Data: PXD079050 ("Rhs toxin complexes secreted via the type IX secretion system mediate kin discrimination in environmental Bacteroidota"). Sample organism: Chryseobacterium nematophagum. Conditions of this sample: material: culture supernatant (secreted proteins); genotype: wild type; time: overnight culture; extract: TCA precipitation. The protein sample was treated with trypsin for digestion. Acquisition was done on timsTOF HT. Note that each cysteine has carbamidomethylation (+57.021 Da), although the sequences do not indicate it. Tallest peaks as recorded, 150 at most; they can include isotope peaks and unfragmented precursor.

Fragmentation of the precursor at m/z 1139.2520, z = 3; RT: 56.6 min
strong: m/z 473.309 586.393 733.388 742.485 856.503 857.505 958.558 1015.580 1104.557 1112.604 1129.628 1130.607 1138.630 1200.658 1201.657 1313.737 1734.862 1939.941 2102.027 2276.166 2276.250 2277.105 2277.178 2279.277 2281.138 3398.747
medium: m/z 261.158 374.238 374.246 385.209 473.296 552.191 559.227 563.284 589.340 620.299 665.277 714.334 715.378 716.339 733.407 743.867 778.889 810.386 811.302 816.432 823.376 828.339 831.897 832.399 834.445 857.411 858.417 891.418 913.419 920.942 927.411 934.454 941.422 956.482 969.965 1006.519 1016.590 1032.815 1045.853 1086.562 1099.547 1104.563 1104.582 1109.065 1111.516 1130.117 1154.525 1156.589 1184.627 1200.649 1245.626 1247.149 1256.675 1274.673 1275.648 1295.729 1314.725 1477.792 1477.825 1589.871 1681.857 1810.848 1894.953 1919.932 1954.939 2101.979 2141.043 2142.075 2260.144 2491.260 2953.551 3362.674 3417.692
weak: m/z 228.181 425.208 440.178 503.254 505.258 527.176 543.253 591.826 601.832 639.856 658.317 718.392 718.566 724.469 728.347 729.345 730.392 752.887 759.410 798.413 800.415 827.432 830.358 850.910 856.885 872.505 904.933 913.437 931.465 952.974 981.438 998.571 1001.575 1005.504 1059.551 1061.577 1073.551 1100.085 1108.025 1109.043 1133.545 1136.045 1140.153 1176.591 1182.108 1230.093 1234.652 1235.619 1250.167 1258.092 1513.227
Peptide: VFSQTGLTNGVAVNNCYLYLANGTDGVIVLNK picked at isotope +1 (prob. 30%); alternatively VFSQTGLTNGVAVNNCYLYLAN(deam)GTDGVIVLNK (prob. 5%); alternatively anything else (prob. 65%)
Either deamidation, or the instrument picked a heavier isotope.
Neutral mass: 3414.734 Da (M+1 peak)
Assigned peaks, assuming the first:
473.309: y4+
1129.628: y11+
1200.658: y12+
586.393: y5+
1201.657: y12+ isotope
1015.580: y10+
742.485: y7+
733.388: b7+
1313.737: y13+
1112.604: y11-NH3+
958.558: y9+
834.445: b8+
1894.953: y17-H2O+
1295.729: y13-H2O+
1104.563: b11+
374.238: y3+
2101.979: b19+
563.284: b5+
1274.673: b13+
1256.675: b13-H2O+
816.432: b8-H2O+
2141.043: y19+
620.299: b6+
2953.551: y28+
1016.590: y10+ isotope
715.378: b7-H2O+
261.158: y2+
1086.562: b11-H2O+
1589.871: y15+
552.191: internal NNCY
385.209: internal DGVI
1005.504: b10+
591.826: y12-H2O++
730.392: y14-NH3++
931.465: b9-NH3+
998.571: y10-NH3+